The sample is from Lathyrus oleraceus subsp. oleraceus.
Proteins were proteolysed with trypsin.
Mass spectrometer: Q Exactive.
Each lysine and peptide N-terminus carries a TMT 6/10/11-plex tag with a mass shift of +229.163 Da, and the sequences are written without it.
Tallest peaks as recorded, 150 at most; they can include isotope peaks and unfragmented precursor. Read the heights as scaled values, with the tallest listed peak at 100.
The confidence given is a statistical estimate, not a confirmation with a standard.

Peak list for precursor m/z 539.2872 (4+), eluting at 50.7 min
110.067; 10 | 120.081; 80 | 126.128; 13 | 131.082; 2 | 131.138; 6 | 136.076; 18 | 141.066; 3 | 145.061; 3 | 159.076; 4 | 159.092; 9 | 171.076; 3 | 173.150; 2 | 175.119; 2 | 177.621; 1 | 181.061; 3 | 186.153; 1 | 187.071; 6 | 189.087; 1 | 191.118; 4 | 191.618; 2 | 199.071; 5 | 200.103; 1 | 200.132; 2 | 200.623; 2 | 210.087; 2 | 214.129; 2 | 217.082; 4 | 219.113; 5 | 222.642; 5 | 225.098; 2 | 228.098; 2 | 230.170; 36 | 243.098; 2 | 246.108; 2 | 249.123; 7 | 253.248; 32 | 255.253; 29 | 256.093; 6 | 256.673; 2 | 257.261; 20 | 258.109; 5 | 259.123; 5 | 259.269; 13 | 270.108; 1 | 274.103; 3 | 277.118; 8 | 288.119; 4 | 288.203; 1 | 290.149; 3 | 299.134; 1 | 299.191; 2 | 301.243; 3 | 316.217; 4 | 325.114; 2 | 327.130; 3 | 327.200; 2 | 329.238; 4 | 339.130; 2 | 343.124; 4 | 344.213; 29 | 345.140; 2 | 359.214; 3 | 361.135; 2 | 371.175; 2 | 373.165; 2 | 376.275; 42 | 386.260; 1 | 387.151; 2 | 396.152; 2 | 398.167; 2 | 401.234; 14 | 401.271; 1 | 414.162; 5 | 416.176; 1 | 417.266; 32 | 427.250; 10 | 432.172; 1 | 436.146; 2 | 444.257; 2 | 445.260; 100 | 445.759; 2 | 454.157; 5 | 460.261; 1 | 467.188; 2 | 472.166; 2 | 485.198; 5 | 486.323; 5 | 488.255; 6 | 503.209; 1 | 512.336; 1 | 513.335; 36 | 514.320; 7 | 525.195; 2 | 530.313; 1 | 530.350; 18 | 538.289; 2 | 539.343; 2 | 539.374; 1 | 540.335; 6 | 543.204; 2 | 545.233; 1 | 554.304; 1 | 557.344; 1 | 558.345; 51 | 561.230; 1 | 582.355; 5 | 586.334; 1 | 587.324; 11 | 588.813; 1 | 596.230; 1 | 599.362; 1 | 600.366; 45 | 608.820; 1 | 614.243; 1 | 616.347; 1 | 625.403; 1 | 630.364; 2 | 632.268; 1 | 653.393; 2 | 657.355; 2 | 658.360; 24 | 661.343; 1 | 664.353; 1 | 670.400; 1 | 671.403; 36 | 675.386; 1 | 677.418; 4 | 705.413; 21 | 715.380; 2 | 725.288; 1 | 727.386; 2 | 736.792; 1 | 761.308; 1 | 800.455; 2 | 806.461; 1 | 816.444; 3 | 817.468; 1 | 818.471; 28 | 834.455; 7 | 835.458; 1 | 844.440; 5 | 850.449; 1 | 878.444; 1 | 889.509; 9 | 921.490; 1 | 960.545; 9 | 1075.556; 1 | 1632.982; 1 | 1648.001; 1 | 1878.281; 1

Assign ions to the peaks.
376.275	y1+ +K
513.335	y2+ +H
600.366	y3+ +S
671.403	y4+ +A
818.471	y5+ +F
889.509	y6+ +A
960.545	y7+ +A
588.813	y9++ +TD
344.213	b1+ +N
445.260	b2+ +T
558.345	b3+ +I
705.413	b4+ +F
834.455	b5+ +E
921.490	b6+ +S
582.355	y3-H2O+
653.393	y4-H2O+
327.200	y4-H2O++
800.455	y5-H2O+
427.250	b2-H2O+
816.444	b5-H2O+
316.217	a1+
417.266	a2+
530.350	a3+
677.418	a4+
806.461	a5+
131.082	internal-GT-CO
141.066	internal-GT-H2O
145.061	internal-SG
159.076	internal-GT
187.071	internal-DA
189.087	internal-ES-CO
191.118	internal-AF-CO
199.071	internal-ES-H2O
217.082	internal-ES
219.113	internal-AF
225.098	internal-SH
228.098	internal-SGT-H2O
246.108	internal-SGT
249.123	internal-FE-CO
256.093	internal-ESG-H2O
258.109	internal-DAA
270.108	internal-TDA-H2O
274.103	internal-ESG
277.118	internal-FE
288.119	internal-TDA
290.149	internal-AAF
345.140	internal-GTDA
361.135	internal-SGTD
120.081	imm(F)
230.170	intact tag
126.128	tag reporter
131.138	tag reporter
835.458	b5+ isotope

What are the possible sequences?
NTIFESGTDAAFASHK
Certainty: very high, 99%
Runners-up: none found

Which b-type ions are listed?
b1, b2, b3, b4, b5 and b6.

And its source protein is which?
Albumin-2 (P08688, Pisum sativum), residues 168 to 183; the same sequence is also encoded elsewhere (other genes: 1).

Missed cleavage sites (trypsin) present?
No missed sites.

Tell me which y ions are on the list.
y1, y2, y3, y4, y5, y6, y7 and y9.